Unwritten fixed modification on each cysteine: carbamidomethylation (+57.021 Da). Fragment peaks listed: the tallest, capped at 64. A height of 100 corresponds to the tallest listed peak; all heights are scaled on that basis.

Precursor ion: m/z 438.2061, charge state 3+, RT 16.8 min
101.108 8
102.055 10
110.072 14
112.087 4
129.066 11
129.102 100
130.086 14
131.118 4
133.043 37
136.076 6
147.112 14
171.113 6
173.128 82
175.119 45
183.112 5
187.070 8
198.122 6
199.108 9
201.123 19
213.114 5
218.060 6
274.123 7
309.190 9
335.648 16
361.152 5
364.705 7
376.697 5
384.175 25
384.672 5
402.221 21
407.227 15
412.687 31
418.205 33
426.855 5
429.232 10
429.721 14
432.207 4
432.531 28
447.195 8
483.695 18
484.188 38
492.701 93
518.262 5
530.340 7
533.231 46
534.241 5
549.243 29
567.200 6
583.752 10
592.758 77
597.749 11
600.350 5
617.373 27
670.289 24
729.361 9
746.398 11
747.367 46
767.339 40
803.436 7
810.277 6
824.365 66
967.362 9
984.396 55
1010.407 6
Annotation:
* 101.108 = a1+
* 110.072 = immonium H
* 112.087 = immonium R-NH3
* 133.043 = immonium C(cam)
* 173.128 = int(SI-CO)
* 175.119 = y1+
* 183.112 = int(SI-H2O)
* 198.122 = b2-H2O+
* 199.108 = b2-NH3+
* 201.123 = int(SI)
* 218.060 = int(CG)
* 274.123 = int(IC)
* 335.648 = y5++
* 361.152 = int(SIC)
* 384.175 = y6++
* 412.687 = y7++
* 418.205 = y3+
* 432.207 = parent-H2O+++
* 432.531 = parent-NH3+++
* 483.695 = y8-H2O++
* 484.188 = y8-NH3++
* 492.701 = y8++
* 533.231 = y4+
* 549.243 = y9++
* 583.752 = y10-H2O++
* 592.758 = y10++
* 670.289 = y5+
* 767.339 = y6+
* 824.365 = y7+
* 967.362 = y8-NH3+
* 984.396 = y8+
Top candidate: KSICGPHDQDR (confident)
Molecular formula: C52H85N19O19S
Theoretical neutral mass: 1311.5990 Da
Error: -1.9 ppm
Intensity explained: 68%
Protein match: ATP-dependent translocase ABCB1 (Abcb1a, P21447)
Residues: 666-676
Residues whose order the peaks leave open: Q9-D10

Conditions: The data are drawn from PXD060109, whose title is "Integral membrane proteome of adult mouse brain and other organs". The biological source of the sample is Mus musculus. Recorded for this sample: genotype: wild type; material: intestine; extract: integral membrane fraction (carbonate-extracted); time: adult. Proteins were digested with trypsin.